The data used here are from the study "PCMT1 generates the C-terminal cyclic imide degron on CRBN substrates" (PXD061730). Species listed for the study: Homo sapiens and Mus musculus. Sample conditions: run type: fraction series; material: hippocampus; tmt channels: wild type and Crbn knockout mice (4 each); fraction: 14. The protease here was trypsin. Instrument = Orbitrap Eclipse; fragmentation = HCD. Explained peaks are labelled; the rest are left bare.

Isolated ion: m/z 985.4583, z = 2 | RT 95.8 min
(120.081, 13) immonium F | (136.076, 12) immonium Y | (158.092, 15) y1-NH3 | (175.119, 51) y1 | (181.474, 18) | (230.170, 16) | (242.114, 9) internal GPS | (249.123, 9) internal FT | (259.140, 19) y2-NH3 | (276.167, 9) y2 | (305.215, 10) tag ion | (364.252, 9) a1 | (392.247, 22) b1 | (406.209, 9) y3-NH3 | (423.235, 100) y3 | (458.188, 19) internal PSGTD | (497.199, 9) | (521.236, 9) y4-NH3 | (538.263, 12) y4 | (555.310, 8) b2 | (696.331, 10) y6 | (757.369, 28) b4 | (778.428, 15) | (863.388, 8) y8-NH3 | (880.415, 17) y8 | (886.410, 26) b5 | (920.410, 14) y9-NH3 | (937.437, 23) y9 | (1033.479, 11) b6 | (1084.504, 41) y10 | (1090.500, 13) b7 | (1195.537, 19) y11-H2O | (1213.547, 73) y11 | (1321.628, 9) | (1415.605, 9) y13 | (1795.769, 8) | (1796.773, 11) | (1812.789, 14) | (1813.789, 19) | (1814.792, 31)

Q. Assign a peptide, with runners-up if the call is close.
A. [TMTpro]-SYSDEFGPSGTDFTR (99%)

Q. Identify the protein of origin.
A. Ras/Rap GTPase-activating protein SynGAP (SYNGAP1, Q96PV0, Homo sapiens), residues 1005 to 1019; it is shared, with other genes numbering 1.